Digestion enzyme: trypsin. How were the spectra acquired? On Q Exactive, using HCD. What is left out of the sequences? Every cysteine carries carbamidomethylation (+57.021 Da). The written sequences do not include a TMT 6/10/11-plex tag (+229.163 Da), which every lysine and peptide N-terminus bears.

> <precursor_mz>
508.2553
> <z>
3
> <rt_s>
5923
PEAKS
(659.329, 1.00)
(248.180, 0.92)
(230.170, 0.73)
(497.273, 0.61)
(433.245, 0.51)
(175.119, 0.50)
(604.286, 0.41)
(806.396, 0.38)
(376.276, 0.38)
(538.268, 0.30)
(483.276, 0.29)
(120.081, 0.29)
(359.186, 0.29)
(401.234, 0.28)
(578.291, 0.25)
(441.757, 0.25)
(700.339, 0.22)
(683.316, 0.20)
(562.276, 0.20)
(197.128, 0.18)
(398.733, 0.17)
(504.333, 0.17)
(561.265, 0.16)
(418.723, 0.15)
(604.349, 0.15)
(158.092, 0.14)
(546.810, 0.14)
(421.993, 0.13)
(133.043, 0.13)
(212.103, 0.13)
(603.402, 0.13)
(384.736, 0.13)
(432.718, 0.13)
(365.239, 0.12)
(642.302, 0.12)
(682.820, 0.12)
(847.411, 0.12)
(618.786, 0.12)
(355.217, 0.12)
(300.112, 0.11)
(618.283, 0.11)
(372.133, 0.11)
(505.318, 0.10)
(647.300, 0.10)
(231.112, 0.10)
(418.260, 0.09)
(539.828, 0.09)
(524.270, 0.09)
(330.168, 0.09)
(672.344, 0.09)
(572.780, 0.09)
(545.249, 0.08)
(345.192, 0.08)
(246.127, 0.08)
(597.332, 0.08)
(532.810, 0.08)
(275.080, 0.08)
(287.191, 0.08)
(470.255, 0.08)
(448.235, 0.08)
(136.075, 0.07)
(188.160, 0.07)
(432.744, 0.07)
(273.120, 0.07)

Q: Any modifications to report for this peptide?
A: Nope.

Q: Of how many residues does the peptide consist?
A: Residues: 10.

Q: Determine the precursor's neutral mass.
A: 1521.744 Da, the result of (m/z minus 1.00728) times 3.

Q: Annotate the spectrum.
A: 175.119 y1, 448.235 y3, 562.276 y4, 659.329 y5, 330.168 y5²⁺, 806.396 y6, 618.786 y9²⁺, 287.191 b1, 401.234 b2, 561.265 b3, 359.186 b4²⁺, 432.718 b5²⁺, 538.268 b7²⁺, 618.283 b8²⁺, 158.092 y1-NH3, 545.249 y4-NH3, 642.302 y5-NH3, 700.339 b4-NH3, 847.411 b5-NH3, 372.133 int PNC, 120.081 F immonium, 133.043 C(cam) immonium, 230.170 intact tag

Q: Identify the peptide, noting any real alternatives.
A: GNCRFPNCLR (very high)

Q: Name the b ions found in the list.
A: b1, b2, b3, b4, b5, b7 and b8.